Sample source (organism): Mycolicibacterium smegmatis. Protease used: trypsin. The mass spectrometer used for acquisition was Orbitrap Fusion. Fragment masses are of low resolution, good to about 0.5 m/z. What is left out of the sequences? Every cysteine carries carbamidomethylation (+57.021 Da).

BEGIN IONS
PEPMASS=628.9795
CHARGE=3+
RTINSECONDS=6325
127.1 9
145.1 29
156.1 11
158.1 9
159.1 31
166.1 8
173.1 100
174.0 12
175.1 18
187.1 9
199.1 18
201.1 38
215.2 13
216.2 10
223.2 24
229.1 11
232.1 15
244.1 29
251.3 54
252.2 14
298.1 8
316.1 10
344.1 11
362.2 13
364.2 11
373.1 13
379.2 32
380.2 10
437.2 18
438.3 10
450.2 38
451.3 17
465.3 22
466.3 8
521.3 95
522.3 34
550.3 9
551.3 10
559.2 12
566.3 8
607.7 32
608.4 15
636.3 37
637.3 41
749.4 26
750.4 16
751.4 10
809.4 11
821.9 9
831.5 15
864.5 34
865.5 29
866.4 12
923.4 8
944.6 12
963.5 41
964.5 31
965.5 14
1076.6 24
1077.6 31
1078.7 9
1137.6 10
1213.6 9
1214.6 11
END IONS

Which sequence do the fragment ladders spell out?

The 3+ precursor at m/z 628.9795 corresponds to a neutral mass of 1883.917 Da.

y series (read from the C-terminus; start 19.018, water plus a proton):
y1 175.1: +156.1 = R
y2 232.1: +57.0 = G
y3 379.2: +147.1 = F
y4 450.2: +71.0 = A
y5 521.3: +71.1 = A
y6 636.3: +115.0 = D
y7 749.4: +113.1 = L/I
y8 864.5: +115.1 = D
y9 963.5: +99.0 = V
y10 1076.6: +113.1 = L/I
y11 1213.6: +137.0 = H
From the last y ion up to MH+: 671.3 = unidentified residues

b ladder, read from the N-terminal end, beginning with a proton (1.007):
b2 173.1: +172.1 = a gap (could be A + T, or D + G, in either order)
b3 244.1: +71.0 = A
b4 373.1: +129.0 = E
b5 559.2: +186.1 = W
b7 809.4: +250.2 = a gap (could be H + L/I, or S + Y, in either order)

Between the cleavages of b 559.2 and y 1213.6, by the precursor mass: 113.1 = L/I

Result: <gap 172.1>AEWLHLVDLDAAFGR, incomplete where a mass is shown. L = Leu or Ile.

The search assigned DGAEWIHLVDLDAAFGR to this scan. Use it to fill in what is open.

172.1 = DG (calculated 172.048)
Peptide mass: 1883.917 Da (calculated).

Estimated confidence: 99%
Peak annotations:
a2	145.1
y1-NH3	158.1
Imm-W	159.1
b2	173.1
y1	175.1
y2-NH3	215.2
y2	232.1
b3	244.1
y3-NH3	362.2
b4	373.1
y3	379.2
y3 13C	380.2
y4	450.2
y5	521.3
y5 13C	522.3
b5	559.2
y11++	607.7
y6	636.3
y7	749.4
y7 13C	750.4
b7	809.4
y14++	821.9
y8	864.5
y9	963.5
y9 13C	964.5
y10	1076.6
y11	1213.6